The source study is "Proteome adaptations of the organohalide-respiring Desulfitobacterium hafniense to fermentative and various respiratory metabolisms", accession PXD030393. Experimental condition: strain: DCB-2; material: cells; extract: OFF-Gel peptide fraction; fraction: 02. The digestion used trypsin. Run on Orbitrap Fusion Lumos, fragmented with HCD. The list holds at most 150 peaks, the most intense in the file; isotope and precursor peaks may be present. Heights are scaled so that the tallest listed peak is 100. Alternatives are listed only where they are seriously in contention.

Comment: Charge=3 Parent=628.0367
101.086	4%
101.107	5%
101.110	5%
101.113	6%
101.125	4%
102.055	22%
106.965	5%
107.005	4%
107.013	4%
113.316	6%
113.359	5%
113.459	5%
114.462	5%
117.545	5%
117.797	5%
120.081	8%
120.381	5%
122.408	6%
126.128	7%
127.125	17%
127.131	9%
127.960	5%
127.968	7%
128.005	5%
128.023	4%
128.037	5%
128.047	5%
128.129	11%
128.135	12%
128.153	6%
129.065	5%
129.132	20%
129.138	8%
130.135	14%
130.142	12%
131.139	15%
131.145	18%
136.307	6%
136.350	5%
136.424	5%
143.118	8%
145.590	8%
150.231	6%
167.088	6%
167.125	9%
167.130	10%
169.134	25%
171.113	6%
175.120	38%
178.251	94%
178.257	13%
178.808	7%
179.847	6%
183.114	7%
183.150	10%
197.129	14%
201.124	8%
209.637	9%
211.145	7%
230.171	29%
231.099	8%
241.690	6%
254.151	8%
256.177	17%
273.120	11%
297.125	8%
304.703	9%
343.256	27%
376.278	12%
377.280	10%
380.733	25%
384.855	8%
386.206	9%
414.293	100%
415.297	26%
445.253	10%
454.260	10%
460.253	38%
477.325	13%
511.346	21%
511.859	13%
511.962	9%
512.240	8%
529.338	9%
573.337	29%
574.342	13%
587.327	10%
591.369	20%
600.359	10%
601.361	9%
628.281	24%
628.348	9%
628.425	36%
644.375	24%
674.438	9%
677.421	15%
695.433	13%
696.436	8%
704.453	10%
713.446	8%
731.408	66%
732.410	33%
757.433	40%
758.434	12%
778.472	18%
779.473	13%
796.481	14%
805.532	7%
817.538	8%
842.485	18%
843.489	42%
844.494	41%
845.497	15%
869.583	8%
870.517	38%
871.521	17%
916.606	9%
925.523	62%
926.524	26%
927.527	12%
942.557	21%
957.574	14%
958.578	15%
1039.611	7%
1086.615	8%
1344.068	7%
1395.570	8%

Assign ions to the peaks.
immonium E at 102.055, tag reporter at 126.128, tag reporter at 127.125, tag reporter at 127.131, tag reporter at 128.129, tag reporter at 128.135, tag reporter at 129.132, tag reporter at 129.138, tag reporter at 130.135, tag reporter at 130.142, tag reporter at 131.139, tag reporter at 131.145, y1 at 175.120, cleaved tag at 230.171, y2-17 at 273.120, b1 at 343.256, y3-17 at 386.206, b2 at 414.293, b2 iso1 at 415.297, y4 at 460.253, b3 at 511.346, int. PPSTE at 512.240, y5 at 573.337, y5 iso1 at 574.342, y6 at 644.375, b5-18 at 677.421, b5 at 695.433, b5 iso1 at 696.436, y7 at 731.408, y7 iso1 at 732.410, b6-18 at 778.472, b6-18 iso1 at 779.473, b6 at 796.481, b7 at 925.523, b7 iso1 at 926.524, b7 iso2 at 927.527, y9 at 957.574, y9 iso1 at 958.578, y10 at 1086.615

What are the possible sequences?
1) [TMT6plex]-LAPPSTEILSALGLDR	confident

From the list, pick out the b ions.
b1, b2, b3, b5, b6 and b7.

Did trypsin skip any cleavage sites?
No missed sites.

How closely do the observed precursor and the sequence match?
The calculated value is m/z 628.0331, and the resulting error is +5.8 ppm.

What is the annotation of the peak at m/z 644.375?
For m/z 644.375, the assignment is y6: the last 6 residues (ALGLDR), charge 1+.